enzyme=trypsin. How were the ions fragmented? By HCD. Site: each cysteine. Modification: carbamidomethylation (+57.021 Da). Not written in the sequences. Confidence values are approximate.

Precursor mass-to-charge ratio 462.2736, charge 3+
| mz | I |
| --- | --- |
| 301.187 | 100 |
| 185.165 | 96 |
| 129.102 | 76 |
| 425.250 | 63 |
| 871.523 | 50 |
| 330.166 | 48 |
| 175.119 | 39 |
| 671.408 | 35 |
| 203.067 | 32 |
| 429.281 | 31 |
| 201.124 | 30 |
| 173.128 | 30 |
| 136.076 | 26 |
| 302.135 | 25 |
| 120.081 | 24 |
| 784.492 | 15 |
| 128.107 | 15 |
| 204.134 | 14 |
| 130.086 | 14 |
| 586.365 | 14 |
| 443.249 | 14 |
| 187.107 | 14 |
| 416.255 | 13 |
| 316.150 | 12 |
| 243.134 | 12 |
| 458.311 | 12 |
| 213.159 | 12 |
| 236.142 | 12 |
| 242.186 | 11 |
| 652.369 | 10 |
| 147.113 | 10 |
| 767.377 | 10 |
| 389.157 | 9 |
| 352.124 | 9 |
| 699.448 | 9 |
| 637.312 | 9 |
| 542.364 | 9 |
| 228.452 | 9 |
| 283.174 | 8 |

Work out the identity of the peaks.
147.113 y1 +K, 204.134 y2 +G, 301.187 y3 +P, 429.281 y4 +K, 542.364 y5 +L, 671.408 y6 +E, 784.492 y7 +L, 871.523 y8 +S, 213.159 b2 +VL, 129.102 y1-H2O, 130.086 y1-NH3, 187.107 y2-NH3, 283.174 y3-H2O, 185.165 a2, 173.128 internal LS-CO, 201.124 internal LS, 203.067 internal SD, 242.186 internal LK, 243.134 internal LE, 302.135 internal SDV, 316.150 internal LSD, 330.166 internal SLE, 443.249 internal SLEL

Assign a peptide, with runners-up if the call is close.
{"VLSDVSLELKPGK": "firm, 99%"}

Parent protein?
Zinc import ATP-binding protein ZnuC (znuC, P0A9X3), residues 19 to 31.